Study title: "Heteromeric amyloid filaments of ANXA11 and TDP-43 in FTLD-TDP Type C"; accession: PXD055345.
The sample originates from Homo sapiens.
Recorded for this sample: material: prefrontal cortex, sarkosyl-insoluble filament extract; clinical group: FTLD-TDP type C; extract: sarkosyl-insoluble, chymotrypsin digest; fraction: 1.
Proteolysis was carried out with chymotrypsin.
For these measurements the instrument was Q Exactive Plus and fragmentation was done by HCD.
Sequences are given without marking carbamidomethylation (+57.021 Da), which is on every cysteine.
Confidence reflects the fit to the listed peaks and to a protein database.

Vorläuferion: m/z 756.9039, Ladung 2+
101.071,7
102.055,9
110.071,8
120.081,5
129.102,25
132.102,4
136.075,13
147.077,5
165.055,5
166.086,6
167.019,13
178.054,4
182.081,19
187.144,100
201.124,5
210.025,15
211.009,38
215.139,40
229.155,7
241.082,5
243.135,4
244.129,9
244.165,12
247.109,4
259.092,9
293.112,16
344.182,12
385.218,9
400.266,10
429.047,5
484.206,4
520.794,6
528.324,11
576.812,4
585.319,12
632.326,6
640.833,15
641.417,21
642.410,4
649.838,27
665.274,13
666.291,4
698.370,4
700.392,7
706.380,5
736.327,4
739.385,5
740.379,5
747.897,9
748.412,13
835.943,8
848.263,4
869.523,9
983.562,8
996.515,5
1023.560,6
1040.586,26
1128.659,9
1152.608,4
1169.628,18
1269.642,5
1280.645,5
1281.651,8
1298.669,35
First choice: TIEEGNLDIQRPK (confidence 99%)
Modified residues: none; Chemical formula: C64H109N19O23; Theoretical neutral mass: 1511.7944 Da; Matched intensity: 58%; Bond coverage: 9 of 12; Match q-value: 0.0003; Measured neutral mass: 1511.793 Da; Peptide ends: one end was not made by the enzyme; Order not shown by the fragments: L7-I9, P12-K13
Fragment assignments:
mz,ion
101.071,Q immonium
102.055,E immonium
129.102,y1-H2O
187.144,a2
215.139,b2
241.082,internal EE-H2O
243.135,internal IE
244.165,y2
259.092,internal EE
344.182,b3
400.266,y3
520.794,y9^2
528.324,y4
585.319,y10^2
640.833,y11-H2O^2
649.838,y11^2
706.380,y12^2
747.897,precursor-H2O^2
869.523,y7
983.562,y8
1023.560,y9-NH3
1040.586,y9
1152.608,y10-NH3
1169.628,y10
1269.642,b11
1281.651,y11-NH3
1298.669,y11